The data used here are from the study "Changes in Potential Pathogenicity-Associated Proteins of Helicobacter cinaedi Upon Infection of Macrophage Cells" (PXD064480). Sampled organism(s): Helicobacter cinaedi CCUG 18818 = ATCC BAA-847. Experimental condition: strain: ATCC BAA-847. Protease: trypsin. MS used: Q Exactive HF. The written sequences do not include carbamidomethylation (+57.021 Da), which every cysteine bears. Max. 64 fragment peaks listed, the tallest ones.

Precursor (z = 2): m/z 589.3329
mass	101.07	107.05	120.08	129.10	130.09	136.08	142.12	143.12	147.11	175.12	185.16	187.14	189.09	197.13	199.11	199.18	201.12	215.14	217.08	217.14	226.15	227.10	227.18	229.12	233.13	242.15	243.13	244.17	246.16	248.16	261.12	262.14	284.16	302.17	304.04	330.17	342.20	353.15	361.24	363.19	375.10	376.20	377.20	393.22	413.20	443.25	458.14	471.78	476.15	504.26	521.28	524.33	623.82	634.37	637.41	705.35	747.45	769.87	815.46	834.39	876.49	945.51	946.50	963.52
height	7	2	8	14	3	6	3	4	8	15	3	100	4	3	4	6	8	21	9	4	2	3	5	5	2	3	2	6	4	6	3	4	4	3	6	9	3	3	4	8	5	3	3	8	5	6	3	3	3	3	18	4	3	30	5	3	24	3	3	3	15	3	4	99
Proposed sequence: TLSELLQFAR (confidence 99%)
Mods: none; Molecular formula: C53H88N14O16; Precursor mass error: +0.8 ppm; Cleavages seen: 8 of 9; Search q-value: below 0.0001; Precursor neutral mass: 1176.651 Da; Residues the ladder does not order: T1-L2
Assignments:
mz,ion
101.07,imm Q
120.08,imm F
175.12,y1+
187.14,a2+
189.09,internal-SE-CO
197.13,b2-H2O+
199.18,internal-LL-CO
201.12,internal-LS
215.14,b2+
217.08,internal-SE
227.18,internal-LL
242.15,internal-LQ
243.13,internal-EL
246.16,y2+
284.16,b3-H2O+
302.17,b3+
330.17,internal-LSE
376.20,y3-NH3+
393.22,y3+
413.20,b4-H2O+
443.25,internal-LSEL
504.26,y4-NH3+
521.28,y4+
634.37,y5+
747.45,y6+
876.49,y7+
945.51,y8-H2O+
946.50,y8-NH3+
963.52,y8+